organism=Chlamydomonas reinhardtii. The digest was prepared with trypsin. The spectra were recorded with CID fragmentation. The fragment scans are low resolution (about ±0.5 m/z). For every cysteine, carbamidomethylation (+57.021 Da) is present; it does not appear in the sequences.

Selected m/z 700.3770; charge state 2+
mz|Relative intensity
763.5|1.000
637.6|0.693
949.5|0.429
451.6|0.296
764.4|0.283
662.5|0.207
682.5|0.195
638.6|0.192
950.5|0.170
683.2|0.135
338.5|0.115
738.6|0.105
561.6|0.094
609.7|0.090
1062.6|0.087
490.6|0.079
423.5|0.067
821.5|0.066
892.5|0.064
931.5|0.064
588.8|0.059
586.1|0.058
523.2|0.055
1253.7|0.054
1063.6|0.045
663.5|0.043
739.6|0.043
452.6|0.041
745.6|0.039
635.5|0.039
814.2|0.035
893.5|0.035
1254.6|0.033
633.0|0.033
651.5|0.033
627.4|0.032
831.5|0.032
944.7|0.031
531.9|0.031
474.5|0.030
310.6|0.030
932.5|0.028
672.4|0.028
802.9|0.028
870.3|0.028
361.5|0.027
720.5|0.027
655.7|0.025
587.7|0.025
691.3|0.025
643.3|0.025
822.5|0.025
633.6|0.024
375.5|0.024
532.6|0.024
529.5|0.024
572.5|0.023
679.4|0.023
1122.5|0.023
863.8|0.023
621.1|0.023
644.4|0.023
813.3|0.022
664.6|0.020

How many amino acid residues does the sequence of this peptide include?
Residue count: 12.

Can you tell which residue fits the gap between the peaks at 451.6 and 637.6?
The gap is 186.0, which matches tryptophan (W), residue mass 186.1.

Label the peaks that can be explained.
375.5 = y3; 490.6 = y4; 561.6 = y5; 662.5 = y6; 763.5 = y7; 949.5 = y8; 1062.6 = y9; 338.5 = b3; 451.6 = b4; 637.6 = b5; 738.6 = b6; 745.6 = y7-H2O; 720.5 = b6-H2O; 423.5 = a4; 609.7 = a5; 452.6 = b4 13C; 638.6 = b5 13C; 663.5 = y6 13C; 739.6 = b6 13C; 764.4 = y7 13C; 950.5 = y8 13C; 1063.6 = y9 13C

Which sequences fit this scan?
[Gln->pyro-Glu]-QLILWTTADDLK
Confidence: 0.99
Other possibilities: none in contention

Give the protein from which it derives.
Protein disulfide-isomerase (PDI, O48949), residues 283 to 294.

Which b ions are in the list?
b3, b4, b5 and b6.

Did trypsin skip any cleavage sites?
Missed cleavages: none.

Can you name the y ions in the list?
y3, y4, y5, y6, y7, y8 and y9.